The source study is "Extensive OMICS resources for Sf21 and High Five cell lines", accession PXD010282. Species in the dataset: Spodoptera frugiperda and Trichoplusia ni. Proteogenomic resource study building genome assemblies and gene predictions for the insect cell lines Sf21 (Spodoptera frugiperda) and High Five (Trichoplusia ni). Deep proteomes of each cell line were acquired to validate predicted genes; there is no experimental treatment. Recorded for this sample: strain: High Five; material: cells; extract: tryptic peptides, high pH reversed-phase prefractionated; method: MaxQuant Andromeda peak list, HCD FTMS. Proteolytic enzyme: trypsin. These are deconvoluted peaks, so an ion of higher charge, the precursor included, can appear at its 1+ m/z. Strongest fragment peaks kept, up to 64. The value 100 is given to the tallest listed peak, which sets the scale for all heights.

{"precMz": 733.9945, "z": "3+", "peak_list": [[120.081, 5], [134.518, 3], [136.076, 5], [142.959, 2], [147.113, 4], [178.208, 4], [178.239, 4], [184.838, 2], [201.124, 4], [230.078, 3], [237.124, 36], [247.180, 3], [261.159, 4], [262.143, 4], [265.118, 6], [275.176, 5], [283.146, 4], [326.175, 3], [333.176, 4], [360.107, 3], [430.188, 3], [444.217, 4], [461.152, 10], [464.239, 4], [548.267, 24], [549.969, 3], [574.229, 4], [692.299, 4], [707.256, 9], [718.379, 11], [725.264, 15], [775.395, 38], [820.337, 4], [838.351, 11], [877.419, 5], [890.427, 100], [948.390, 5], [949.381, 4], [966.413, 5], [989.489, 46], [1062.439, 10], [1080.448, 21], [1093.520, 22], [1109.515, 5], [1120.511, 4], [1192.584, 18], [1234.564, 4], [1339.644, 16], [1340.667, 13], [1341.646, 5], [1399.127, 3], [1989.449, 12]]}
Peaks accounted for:
ion	m/z
y1+ +K	147.113
y2+ +D	262.143
y3+ +A	333.176
y5+ +SQ	548.267
y7+ +GL	718.379
y8+ +G	775.395
y9+ +D	890.427
y10+ +V	989.489
y11+ +M	1120.511
y12+ +N	1234.564
b2+ +TY	265.118
b6+	725.264
b7+ +L	838.351
b8+ +Q	966.413
b9+ +N	1080.448
y4-NH3+	444.217
b6-H2O+	707.256
b7-H2O+	820.337
b8-H2O+	948.390
b8-NH3+	949.381
b9-H2O+	1062.439
a2+	237.124
LS internal	201.124
DGG internal	230.078
TDED internal	461.152
imm Y	136.076
Peptide: TYTDEDLQNMVDGGLSQADK 99%
Modifications: none
Mass error: -0.9 ppm
Share of listed intensity explained: 71%
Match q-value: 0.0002
Residues whose order the peaks leave open: T1-Y2, T3-D6, G14-L15, S16-Q17